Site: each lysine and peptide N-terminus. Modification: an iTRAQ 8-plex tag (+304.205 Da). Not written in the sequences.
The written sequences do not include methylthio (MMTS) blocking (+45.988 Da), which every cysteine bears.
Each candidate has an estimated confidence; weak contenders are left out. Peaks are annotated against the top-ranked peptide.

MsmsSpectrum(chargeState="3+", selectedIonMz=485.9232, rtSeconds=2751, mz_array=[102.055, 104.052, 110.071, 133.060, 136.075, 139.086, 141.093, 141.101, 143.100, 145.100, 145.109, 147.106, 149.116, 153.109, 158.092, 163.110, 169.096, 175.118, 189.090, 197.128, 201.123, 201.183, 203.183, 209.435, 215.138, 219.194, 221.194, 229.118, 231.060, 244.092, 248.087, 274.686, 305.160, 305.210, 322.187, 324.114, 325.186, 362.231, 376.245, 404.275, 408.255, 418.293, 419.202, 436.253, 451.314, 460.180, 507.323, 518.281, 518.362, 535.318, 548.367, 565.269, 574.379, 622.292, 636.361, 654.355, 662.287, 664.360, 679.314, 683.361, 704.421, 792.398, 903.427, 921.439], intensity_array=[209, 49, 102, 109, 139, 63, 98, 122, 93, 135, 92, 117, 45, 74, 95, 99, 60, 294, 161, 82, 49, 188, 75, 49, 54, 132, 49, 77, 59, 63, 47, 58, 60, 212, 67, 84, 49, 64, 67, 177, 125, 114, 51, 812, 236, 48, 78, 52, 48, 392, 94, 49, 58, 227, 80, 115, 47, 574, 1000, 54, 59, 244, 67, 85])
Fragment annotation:
m/z 175.118: y1
m/z 322.187: y2
m/z 565.269: y4
m/z 622.292: y5
m/z 679.314: y6
m/z 792.398: y7
m/z 921.439: y8
m/z 436.253: b1
m/z 535.318: b2
m/z 664.360: b3
m/z 158.092: y1-NH3
m/z 305.160: y2-NH3
m/z 419.202: y3-NH3
m/z 662.287: y6-NH3
m/z 903.427: y8-H2O
m/z 408.255: a1
m/z 507.323: a2
m/z 636.361: a3
m/z 201.123: internal VE-CO
m/z 229.118: internal VE
m/z 244.092: internal EN
m/z 102.055: imm. E
m/z 104.052: imm. M
m/z 305.210: tag ion
ID: MVEIGGENFR
Confidence: 0.99
Close rivals: none found
Modified residues: only the fixed ones
Theoretical neutral mass: 1454.7495 Da
Mass error: -1.2 ppm
Matched intensity: 58%
Bond coverage: 8 of 9
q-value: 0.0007
Precursor neutral mass: 1454.748 Da
Order not fixed by the main ion series: E7-N8

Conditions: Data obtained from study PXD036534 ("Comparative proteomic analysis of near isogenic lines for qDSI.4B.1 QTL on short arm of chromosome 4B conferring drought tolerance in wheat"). Sample source (organism): Triticum aestivum. Experimental condition: strain: near-isogenic line pair qDSI.4B.1-8; material: flag leaf; time: 7 days after anthesis; fraction: 8. Protease: trypsin. The experiment used Q Exactive HF as its mass spectrometer.